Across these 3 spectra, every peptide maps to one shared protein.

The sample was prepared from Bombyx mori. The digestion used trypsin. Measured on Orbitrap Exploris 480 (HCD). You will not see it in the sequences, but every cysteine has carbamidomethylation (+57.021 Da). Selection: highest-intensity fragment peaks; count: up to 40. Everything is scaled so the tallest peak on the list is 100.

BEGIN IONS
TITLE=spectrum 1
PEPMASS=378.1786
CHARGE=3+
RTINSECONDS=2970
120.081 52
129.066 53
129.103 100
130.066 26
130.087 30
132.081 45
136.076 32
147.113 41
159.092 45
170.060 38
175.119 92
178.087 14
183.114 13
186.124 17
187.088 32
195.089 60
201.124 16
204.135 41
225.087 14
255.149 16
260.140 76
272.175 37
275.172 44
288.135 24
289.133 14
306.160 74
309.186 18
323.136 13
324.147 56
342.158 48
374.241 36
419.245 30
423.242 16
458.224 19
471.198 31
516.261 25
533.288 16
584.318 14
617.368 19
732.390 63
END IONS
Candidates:
  HGFEENLMR, 0.99
Ion assignments:
| m/z | ion |
|---|---|
| 175.119 | y1+ |
| 306.160 | y2+ |
| 419.245 | y3+ |
| 533.288 | y4+ |
| 195.089 | b2+ |
| 342.158 | b3+ |
| 471.198 | b4+ |
| 289.133 | y2-NH3+ |
| 516.261 | y4-NH3+ |
| 324.147 | b3-H2O+ |
| 120.081 | imm. F |
Probably mixed in: TWIDDKVAGK/3 at m/z 378.21, with y1+ 147.113, y2+ 204.135, y3+ 275.172, b2+ 288.135, y4+ 374.241, y6+ 617.368, y7+ 732.390

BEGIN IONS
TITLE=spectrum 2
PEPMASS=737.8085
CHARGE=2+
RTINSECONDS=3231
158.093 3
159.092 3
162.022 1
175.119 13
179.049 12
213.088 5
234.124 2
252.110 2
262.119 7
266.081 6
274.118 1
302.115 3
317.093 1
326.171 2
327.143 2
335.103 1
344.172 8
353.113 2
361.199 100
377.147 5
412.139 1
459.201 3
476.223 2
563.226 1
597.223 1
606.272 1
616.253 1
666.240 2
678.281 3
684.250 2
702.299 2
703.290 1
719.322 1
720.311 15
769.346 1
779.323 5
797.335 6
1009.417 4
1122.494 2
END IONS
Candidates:
  NHCQGSLPDISSC, 0.99
Ion assignments:
| m/z | ion |
|---|---|
| 179.049 | y1+ |
| 266.081 | y2+ |
| 353.113 | y3+ |
| 678.281 | y6+ |
| 252.110 | b2+ |
| 412.139 | b3+ |
| 597.223 | b5+ |
| 684.250 | b6+ |
| 797.335 | b7+ |
| 1009.417 | b9+ |
| 1122.494 | b10+ |
| 335.103 | y3-H2O+ |
| 666.240 | b6-H2O+ |
| 779.323 | b7-H2O+ |
| 769.346 | a7+ |
| 326.171 | int(LPD) |

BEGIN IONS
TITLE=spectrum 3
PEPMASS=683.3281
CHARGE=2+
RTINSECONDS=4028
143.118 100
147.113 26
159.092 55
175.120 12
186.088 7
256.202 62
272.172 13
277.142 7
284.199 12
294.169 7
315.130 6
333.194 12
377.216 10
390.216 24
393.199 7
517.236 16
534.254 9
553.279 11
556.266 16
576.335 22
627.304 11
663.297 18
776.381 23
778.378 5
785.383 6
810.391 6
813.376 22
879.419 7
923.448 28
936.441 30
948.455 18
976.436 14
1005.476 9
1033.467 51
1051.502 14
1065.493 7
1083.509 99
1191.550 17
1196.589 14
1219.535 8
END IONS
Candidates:
  HRFDAWYGWK, 0.99
Ion assignments:
| m/z | ion |
|---|---|
| 147.113 | y1+ |
| 333.194 | y2+ |
| 390.216 | y3+ |
| 553.279 | y4+ |
| 810.391 | y6+ |
| 294.169 | b2+ |
| 556.266 | b4+ |
| 627.304 | b5+ |
| 813.376 | b6+ |
| 976.436 | b7+ |
| 1033.467 | b8+ |
| 517.236 | b8++ |
| 1219.535 | b9+ |
| 277.142 | b2-NH3+ |
| 785.383 | a6+ |
| 948.455 | a7+ |
| 1005.476 | a8+ |
| 1191.550 | a9+ |
| 159.092 | imm. W |
Probably mixed in: GGAEQFLEETER/2 at m/z 683.32, with y1+ 175.120, b3+ 186.088, b4+ 315.130, y4+ 534.254, y5+ 663.297, y6+ 776.381, y7+ 923.448, y8+ 1051.502

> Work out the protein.
Lysozyme (P48816).

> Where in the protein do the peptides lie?
HGFEENLMR (33-41), HRFDAWYGWK (115-124), NHCQGSLPDISSC (125-137).

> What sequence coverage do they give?
32 of 137 residues; coverage 23%.